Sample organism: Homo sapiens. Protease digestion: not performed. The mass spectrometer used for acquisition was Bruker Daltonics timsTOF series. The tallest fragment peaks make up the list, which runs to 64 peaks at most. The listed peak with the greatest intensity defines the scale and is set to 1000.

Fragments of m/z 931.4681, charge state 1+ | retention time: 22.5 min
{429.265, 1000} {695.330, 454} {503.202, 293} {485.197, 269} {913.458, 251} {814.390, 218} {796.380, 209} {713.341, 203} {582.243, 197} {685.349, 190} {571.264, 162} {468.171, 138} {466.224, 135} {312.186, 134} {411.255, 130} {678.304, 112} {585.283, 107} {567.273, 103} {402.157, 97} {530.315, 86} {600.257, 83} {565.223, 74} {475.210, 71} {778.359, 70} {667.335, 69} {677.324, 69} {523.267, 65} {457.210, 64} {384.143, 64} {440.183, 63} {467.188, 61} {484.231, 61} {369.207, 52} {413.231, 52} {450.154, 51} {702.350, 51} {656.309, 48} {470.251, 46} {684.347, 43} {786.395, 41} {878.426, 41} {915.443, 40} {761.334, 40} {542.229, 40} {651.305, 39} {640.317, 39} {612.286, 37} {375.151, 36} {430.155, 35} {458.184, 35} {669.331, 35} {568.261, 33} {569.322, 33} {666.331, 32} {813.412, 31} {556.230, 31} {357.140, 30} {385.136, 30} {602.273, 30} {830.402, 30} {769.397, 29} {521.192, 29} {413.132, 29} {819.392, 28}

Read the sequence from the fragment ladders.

Precursor neutral mass is 930.461 Da (m/z 931.4681, charge state 1+).

Take water plus a proton (19.018) as the start and read the y series from the C-terminus:
y ion 429.265: +410.247 = unidentified residues
y ion 530.315: +101.050 = T
y ion 702.350: +172.035 = perhaps D + G (order unknown)
y ion 830.402: +128.052 = Q
Last y -> MH+ (whole peptide): 101.07 = T

b ladder (N-terminus first), start = proton (1.007):
b ion 402.157: +401.150 = unidentified residues
b ion 503.202: +101.045 = T
b ion 600.257: +97.055 = P
b ion 713.341: +113.084 = L/I
b ion 814.390: +101.049 = T
Final b -> MH+ less water: 99.07 = V

The steps fix TQ[172.035]TPLTV, where a mass stands for residues that they leave open. Any L could be I.

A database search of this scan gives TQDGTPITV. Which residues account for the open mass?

- DG: calculated 172.048, observed 172.035
Whole peptide: calculated 930.466 Da, measured 930.461.

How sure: confident
Peak annotations:
* 312.19 = internal-TPI
* 369.21 = internal-GTPI
* 384.14 = b4-H2O
* 385.14 = b4-NH3
* 402.16 = b4
* 411.26 = y4-H2O
* 413.23 = internal-TPIT
* 429.27 = y4
* 475.21 = a5
* 485.20 = b5-H2O
* 503.20 = b5
* 530.32 = y5
* 569.32 = y6-H2O
* 582.24 = b6-H2O
* 600.26 = b6
* 684.35 = y7-H2O
* 685.35 = a7
* 695.33 = b7-H2O
* 702.35 = y7
* 713.34 = b7
* 786.40 = a8
* 796.38 = b8-H2O
* 813.41 = y8-NH3
* 814.39 = b8
* 830.40 = y8
* 913.46 = precursor-H2O